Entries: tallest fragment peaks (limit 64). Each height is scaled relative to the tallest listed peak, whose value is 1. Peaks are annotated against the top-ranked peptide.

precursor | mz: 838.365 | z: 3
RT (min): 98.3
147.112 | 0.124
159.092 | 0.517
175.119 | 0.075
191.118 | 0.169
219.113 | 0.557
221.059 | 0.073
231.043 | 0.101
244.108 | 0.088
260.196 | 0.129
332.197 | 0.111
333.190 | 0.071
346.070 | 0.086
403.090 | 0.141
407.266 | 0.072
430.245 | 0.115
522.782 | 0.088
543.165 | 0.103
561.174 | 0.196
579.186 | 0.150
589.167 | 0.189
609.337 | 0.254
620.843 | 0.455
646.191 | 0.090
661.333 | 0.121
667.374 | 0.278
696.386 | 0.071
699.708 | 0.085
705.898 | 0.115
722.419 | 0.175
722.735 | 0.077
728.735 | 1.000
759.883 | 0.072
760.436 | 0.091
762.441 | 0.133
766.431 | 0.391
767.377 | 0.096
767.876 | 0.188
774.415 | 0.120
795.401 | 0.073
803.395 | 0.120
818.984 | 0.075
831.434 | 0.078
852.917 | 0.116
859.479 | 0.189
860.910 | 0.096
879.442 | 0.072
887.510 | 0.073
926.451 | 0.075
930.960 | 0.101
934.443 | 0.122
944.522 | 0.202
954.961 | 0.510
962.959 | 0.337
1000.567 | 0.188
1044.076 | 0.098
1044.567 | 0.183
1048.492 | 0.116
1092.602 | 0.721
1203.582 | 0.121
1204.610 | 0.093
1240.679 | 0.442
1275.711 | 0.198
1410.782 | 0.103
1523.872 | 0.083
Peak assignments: 147.112 (y1+ +K), 260.196 (y2+ +L), 407.266 (y3+ +F), 667.374 (y5+ +M[+15.9949]L), 767.876 (y13++), 803.395 (y14++ +A), 860.910 (y15++ +D), 934.443 (y16++ +F), 962.959 (y17++ +G), 231.043 (b2+ +C[+39.9949]S), 346.070 (b3+ +D), 403.090 (b4+ +G), 589.167 (b5+ +W), 646.191 (b6+ +G), 930.960 (y17-CH4SO++), 561.174 (a5+), 159.092 (imm W)
Interpretation: C[+39.9949]SDGWGFDATTLDEHGNM[+15.9949]LFLK
Match probability: 75%
Not ruled out: another sequence or form, probability 25%
Observed mass: 2512.073 Da

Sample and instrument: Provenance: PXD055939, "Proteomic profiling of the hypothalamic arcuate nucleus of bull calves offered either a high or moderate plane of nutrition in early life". The origin of the sample is Bos taurus. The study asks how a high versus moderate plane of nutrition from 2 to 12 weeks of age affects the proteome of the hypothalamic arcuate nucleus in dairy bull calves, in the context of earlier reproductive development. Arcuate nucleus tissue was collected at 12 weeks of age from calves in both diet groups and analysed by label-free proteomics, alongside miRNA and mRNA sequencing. Sample details: material: hypothalamic arcuate nucleus. The peptides come from proteins digested with trypsin. Acquisition: HCD on Q Exactive HF.